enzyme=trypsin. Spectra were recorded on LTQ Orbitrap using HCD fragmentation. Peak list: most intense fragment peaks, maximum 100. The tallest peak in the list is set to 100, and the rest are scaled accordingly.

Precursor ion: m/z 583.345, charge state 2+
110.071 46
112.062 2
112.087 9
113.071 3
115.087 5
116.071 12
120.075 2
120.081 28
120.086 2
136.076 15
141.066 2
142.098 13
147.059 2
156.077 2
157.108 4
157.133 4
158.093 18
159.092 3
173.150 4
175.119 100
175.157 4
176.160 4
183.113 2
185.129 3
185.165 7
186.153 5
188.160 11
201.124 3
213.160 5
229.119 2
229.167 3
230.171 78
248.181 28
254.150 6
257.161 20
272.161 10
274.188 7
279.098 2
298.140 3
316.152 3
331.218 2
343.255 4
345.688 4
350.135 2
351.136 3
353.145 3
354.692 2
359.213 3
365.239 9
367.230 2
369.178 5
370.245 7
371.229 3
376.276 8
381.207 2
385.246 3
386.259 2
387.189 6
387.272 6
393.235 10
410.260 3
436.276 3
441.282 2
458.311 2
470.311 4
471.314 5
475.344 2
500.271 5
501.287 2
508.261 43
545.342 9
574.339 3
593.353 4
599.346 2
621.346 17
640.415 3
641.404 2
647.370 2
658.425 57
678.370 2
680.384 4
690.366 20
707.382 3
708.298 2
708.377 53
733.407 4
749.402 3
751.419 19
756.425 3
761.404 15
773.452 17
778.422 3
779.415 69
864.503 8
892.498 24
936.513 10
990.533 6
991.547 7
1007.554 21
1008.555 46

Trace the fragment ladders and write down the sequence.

The neutral mass calculated from the precursor m/z 583.345 and charge 2+ is 1164.675 Da.

y series, reading in from the C-terminus, initial value water plus a proton (19.018):
y1 175.119: +156.101 = R
y2 274.188: +99.069 = V
y3 387.272: +113.084 = L/I
y4 458.311: +71.039 = A
y5 545.342: +87.031 = S
y6 658.425: +113.083 = L/I
y7 773.452: +115.027 = D
Last y -> MH+ (whole peptide): 392.23 = Y with the terminal +229.16

b ions, from the N-terminus, starting at a proton (1.007):
b1 393.235: +392.228 = Y with the terminal +229.16
b2 508.261: +115.026 = D
b3 621.346: +113.085 = L/I
b4 708.377: +87.031 = S
b5 779.415: +71.038 = A
b6 892.498: +113.083 = L/I
What is left from the last b ion to MH+ less water: 255.17 = maybe R + V; order not shown

Result: [TMT6plex]-YDLSALVR, 1164.671 Da (calculated). Caveat: nothing in these steps tells L from I.

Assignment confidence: confident, 99%
Fragment annotation:
112.09	imm. R-NH3
136.08	imm. Y
157.11	y1-H2O
157.13	int(AL-CO)
158.09	y1-NH3
175.12	y1
183.11	int(LS-H2O)
185.13	int(AL)
185.17	int(LV-CO)
201.12	int(LS)
213.16	int(LV)
229.12	int(DL)
230.17	cleaved tag
254.15	int(LSA-H2O)
257.16	y2-NH3
272.16	int(LSA)
274.19	y2
298.14	int(DLS-H2O)
316.15	int(DLS)
365.24	a1
370.25	y3-NH3
371.23	int(SALV)
385.25	int(LSAL)
387.19	int(DLSA)
387.27	y3
393.24	b1
441.28	y4-NH3
458.31	y4
508.26	b2
545.34	y5
574.34	prec-H2O²⁺
593.35	a3
621.35	b3
640.42	y6-H2O
641.40	y6-NH3
658.43	y6
680.38	a4
690.37	b4-H2O
708.38	b4
751.42	a5
756.43	y7-NH3
761.40	b5-H2O
773.45	y7
779.42	b5
864.50	a6
892.50	b6